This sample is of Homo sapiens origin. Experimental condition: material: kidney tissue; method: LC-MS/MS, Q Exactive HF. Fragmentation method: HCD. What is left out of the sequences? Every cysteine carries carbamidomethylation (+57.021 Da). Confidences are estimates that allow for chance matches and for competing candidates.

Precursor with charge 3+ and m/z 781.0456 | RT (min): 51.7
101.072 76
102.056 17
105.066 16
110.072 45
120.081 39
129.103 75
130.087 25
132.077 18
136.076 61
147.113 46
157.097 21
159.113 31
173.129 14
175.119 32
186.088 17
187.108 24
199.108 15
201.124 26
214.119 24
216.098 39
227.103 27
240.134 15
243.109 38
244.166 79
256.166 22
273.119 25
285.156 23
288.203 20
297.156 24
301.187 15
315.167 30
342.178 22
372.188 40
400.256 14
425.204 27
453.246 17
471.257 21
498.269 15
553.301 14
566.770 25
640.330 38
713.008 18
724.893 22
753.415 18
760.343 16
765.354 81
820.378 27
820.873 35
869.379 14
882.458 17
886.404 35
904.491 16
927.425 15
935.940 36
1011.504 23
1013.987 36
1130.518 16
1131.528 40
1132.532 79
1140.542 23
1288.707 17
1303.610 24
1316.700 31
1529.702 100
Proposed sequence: VSQGVVNQPEYEEEISKYDK
P(correct): 99%
Runners-up: n/a
Modifications: none
Formula: C102H157N25O38
Precursor error: +1.2 ppm
Explained intensity: 69%
Cleavages seen: 15 of 19
Protein: 2-oxoglutarate dehydrogenase complex component E1 (OGDH, Q02218)
Position in protein: 545-564
Taxon: Homo sapiens
Observed mass: 2340.115 Da
Annotated peaks: [(147.113, "y1"), (425.204, "y3"), (553.301, "y4"), (640.330, "y5"), (753.415, "y6"), (882.458, "y7"), (1011.504, "y8"), (1140.542, "y9"), (1303.610, "y10"), (1529.702, "y12"), (765.354, "y12²⁺"), (886.404, "y14²⁺"), (935.940, "y15²⁺"), (1013.987, "y17²⁺"), (187.108, "b2"), (315.167, "b3"), (372.188, "b4"), (471.257, "b5"), (129.103, "y1-H2O"), (130.087, "y1-NH3"), (820.378, "y13-H2O²⁺"), (820.873, "y13-NH3²⁺"), (927.425, "y15-NH3²⁺"), (297.156, "b3-H2O"), (453.246, "b5-H2O"), (159.113, "a2"), (157.097, "internal-GV"), (173.129, "internal-IS-CO"), (186.088, "internal-QG"), (199.108, "internal-PE-CO"), (201.124, "internal-IS"), (214.119, "internal-VN"), (216.098, "internal-SQ"), (227.103, "internal-PE"), (243.109, "internal-NQ"), (256.166, "internal-GVV"), (273.119, "internal-SQG"), (285.156, "internal-QGV"), (342.178, "internal-VNQ"), (101.072, "Imm-Q"), (102.056, "Imm-E"), (136.076, "Imm-Y")]